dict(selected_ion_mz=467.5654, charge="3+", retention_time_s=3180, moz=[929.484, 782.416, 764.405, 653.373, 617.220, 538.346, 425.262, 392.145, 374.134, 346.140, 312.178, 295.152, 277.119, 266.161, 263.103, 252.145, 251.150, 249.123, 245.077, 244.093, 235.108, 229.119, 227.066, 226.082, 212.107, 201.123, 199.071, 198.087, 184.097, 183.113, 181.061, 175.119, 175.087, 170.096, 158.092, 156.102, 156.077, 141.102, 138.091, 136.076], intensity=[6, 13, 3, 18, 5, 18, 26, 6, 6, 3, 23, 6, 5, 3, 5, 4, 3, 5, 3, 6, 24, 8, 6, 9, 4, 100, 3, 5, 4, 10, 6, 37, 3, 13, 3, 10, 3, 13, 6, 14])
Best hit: DLQDFEDILHR
Estimated confidence: secure, 99%
Runners-up: nothing close
Monoisotopic mass: 1399.6732 Da; Precursor error: +0.8 ppm; Share of listed intensity explained: 74%; Source protein: Fibrinogen gamma chain (FGG, F6W2Y1); Protein positions: 65-75; Taxon: Equus caballus
Fragment assignments: y(1) +R 175.119, y(2) +H 312.178, y(3) +L 425.262, y(4) +I 538.346, y(5) +D 653.373, y(6) +E 782.416, y(7) +F 929.484, b(2) +DL 229.119, y(1)-NH3 158.092, y(2)-NH3 295.152, y(6)-H2O 764.405, a(2) 201.123, int(ED-H2O) 227.066, int(DF-CO) 235.108, int(QD) 244.093, int(ED) 245.077, int(FE-CO) 249.123, int(LH) 251.150, int(DF) 263.103, int(FE) 277.119, int(DFE-H2O) 374.134, int(DFE) 392.145

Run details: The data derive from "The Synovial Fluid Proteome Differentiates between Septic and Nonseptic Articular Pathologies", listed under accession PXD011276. Material from Equus caballus was analysed. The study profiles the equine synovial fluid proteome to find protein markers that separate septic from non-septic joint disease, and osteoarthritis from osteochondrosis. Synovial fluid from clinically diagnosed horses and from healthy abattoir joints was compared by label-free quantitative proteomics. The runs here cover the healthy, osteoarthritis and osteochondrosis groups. Experimental condition: material: synovial fluid; health: osteoarthritis; extract: ProteoMiner low-abundance protein enrichment, on-bead tryptic digest. Proteins were subjected to digestion with trypsin. Data were collected on Q Exactive.